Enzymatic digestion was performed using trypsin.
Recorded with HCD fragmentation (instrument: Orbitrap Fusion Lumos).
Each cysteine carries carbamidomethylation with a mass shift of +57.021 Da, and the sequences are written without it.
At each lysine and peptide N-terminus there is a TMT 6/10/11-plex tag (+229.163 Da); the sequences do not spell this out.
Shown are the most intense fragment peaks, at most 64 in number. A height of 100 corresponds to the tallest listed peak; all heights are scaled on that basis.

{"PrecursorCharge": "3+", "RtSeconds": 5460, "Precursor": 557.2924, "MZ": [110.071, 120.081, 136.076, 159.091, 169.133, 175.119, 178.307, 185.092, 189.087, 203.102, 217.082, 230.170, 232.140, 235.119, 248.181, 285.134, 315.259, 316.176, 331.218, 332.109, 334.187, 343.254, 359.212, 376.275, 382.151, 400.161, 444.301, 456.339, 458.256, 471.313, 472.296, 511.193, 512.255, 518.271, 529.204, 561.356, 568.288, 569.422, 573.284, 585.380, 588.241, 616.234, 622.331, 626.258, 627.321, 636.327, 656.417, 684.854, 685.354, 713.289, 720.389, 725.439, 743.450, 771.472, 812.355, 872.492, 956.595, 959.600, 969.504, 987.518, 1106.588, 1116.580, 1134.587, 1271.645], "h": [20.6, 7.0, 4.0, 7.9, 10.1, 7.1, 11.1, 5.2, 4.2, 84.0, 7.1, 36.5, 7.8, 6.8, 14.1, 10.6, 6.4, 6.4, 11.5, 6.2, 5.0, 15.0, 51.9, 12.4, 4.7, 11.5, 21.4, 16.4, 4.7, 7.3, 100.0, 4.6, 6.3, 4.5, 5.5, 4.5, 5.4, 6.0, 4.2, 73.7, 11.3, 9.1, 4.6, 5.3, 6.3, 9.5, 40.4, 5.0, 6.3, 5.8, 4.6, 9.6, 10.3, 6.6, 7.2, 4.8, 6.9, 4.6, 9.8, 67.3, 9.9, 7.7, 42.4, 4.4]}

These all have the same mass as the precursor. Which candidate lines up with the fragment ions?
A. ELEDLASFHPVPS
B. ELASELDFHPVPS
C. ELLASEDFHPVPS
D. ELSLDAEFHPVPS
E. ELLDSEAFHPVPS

C, that is, ELLASEDFHPVPS.

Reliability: near certain, 99%
Annotation: 203.102 [y2] | 359.212 [b1] | 472.296 [b2] | 585.380 [b3] | 656.417 [b4] | 743.450 [b5] | 872.492 [b6] | 987.518 [b7] | 1134.587 [b8] | 1271.645 [b9] | 636.327 [b9 2+] | 684.854 [b10 2+] | 185.092 [y2-H2O] | 518.271 [y5-H2O] | 725.439 [b5-H2O] | 969.504 [b7-H2O] | 1116.580 [b8-H2O] | 627.321 [b9-H2O 2+] | 331.218 [a1] | 444.301 [a2] | 1106.588 [a8] | 189.087 [internal SE-CO] | 217.082 [internal SE] | 235.119 [internal HP] | 285.134 [internal FH] | 332.109 [internal SED] | 334.187 [internal HPV] | 400.161 [internal DFH] | 529.204 [internal EDFH] | 110.071 [imm H] | 120.081 [imm F] | 230.170 [tag ion] | 685.354 [b10 2+ isotope]